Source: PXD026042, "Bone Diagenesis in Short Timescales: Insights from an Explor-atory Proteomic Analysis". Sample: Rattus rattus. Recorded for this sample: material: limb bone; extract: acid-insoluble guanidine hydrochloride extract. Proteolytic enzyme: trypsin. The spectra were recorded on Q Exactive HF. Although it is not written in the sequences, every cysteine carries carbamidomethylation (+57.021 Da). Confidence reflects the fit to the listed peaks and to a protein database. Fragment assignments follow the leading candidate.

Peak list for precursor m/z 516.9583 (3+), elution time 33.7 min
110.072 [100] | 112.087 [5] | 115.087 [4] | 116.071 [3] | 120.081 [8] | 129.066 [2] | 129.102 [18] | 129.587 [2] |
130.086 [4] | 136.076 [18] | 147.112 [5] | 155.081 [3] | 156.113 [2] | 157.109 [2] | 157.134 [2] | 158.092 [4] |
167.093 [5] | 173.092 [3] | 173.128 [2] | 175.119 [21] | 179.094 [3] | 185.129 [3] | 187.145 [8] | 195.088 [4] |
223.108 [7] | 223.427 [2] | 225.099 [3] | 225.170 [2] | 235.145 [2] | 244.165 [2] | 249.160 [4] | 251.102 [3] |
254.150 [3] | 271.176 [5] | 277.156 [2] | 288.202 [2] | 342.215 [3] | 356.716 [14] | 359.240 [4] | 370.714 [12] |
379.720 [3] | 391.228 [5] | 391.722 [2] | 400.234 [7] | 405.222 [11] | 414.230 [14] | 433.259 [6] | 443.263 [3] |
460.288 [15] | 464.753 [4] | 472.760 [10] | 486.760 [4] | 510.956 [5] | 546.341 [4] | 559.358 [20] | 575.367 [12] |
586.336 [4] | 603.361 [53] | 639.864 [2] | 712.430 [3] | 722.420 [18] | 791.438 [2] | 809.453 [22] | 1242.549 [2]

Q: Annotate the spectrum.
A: H immonium (110.072) | R-NH3 immonium (112.087) | Y immonium (136.076) | int(TA-H2O) (155.081) | y1-H2O (157.109) | int(AI-CO) (157.134) | y1-NH3 (158.092) | int(GH-CO) (167.093) | int(TA) (173.092) | y1 (175.119) | int(AI) (185.129) | int(GH) (195.088) | int(SY-CO) (223.108) | int(HS) (225.099) | int(LY-CO) (249.160) | int(SY) (251.102) | y2-NH3 (271.176) | int(LY) (277.156) | y2 (288.202) | y3-NH3 (342.215) | y3 (359.240) | b6^2+ (370.714) | b7^2+ (414.230) | b3 (433.259) | y4-NH3 (443.263) | y4 (460.288) | y8-H2O^2+ (464.753) | b8-H2O^2+ (486.760) | parent-H2O^3+ (510.956) | b4 (546.341) | y5 (559.358) | a5 (575.367) | b5-NH3 (586.336) | b5 (603.361) | y6 (722.420) | y7-H2O (791.438) | y7 (809.453)

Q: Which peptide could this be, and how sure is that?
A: RLYLGHSYVTAIR (near certain)